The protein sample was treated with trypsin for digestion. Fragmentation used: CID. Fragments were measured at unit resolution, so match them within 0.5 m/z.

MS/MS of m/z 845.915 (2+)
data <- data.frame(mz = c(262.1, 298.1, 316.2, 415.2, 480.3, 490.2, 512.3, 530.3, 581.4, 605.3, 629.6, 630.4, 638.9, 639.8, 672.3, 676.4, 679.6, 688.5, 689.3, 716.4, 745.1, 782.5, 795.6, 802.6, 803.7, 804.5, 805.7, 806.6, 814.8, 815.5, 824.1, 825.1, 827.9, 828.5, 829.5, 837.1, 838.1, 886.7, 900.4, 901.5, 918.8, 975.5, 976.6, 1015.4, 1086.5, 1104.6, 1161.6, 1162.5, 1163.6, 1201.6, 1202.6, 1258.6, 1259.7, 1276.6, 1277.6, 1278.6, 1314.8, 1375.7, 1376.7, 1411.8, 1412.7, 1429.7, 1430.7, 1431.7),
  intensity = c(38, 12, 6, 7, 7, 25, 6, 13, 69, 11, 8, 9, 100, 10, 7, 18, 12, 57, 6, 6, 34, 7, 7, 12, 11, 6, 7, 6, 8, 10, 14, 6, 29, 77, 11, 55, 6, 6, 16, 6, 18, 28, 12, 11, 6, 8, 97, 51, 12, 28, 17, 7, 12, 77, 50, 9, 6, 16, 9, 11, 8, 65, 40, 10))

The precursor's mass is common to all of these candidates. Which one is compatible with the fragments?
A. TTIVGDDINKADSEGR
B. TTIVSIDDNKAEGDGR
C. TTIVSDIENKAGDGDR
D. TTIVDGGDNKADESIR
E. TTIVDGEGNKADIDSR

Candidate E.

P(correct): 99%
Assigned peaks: y2+ +SR (262.1), y4+ +ID (490.2), y5+ +D (605.3), y6+ +A (676.4), y7+ +K (804.5), y9+ +GN (975.5), y10+ +E (1104.6), y11+ +G (1161.6), y11++ (581.4), y12+ +D (1276.6), y12++ (638.9), y13+ +V (1375.7), y13++ (688.5), y14++ +I (745.1), y15++ +T (795.6), b3+ +TTI (316.2), b4+ +V (415.2), b5+ +D (530.3), b7+ +GE (716.4), b10+ +GNK (1015.4), b12+ +AD (1201.6), b13+ +I (1314.8), b14+ +D (1429.7), y8-H2O+ (900.4), y12-H2O+ (1258.6), b3-H2O+ (298.1), b5-H2O+ (512.3), b14-H2O+ (1411.8), p-H2O++ (837.1), y9+ 13C (976.6), y11+ 13C (1162.5), b12+ 13C (1202.6), y12+ 13C (1277.6), y13+ 13C (1376.7), b14+ 13C (1430.7)